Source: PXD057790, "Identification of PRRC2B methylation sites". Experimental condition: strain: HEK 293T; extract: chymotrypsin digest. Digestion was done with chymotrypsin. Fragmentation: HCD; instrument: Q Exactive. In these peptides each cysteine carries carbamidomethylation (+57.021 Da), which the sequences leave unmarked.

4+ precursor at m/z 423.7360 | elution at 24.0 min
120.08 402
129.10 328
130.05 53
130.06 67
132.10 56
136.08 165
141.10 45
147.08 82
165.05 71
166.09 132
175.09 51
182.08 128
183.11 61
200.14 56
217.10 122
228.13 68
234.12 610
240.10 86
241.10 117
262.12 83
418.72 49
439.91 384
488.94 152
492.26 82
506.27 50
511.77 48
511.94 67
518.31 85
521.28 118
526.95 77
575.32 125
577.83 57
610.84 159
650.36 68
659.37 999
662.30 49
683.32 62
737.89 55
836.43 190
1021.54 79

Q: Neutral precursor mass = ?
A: 1690.915 Da, calculated as (m/z − 1.00728) × 4.

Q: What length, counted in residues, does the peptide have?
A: Residue count: 15.

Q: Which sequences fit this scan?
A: INFPAKGKPKRGDTY (0.99)

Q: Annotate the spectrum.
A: {"120.08": "imm F", "136.08": "imm Y", "182.08": "y1", "200.14": "a2", "228.13": "b2", "234.12": "internal NF-CO", "262.12": "internal NF", "418.72": "y7++", "439.91": "y12+++", "488.94": "y13+++", "526.95": "y14+++", "575.32": "y10++", "610.84": "y11++", "650.36": "y12-H2O++", "659.37": "y12++", "836.43": "y7", "1021.54": "y9"}

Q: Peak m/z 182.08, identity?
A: Identity of m/z 182.08: y1 - the last residue (Y), charge 1+.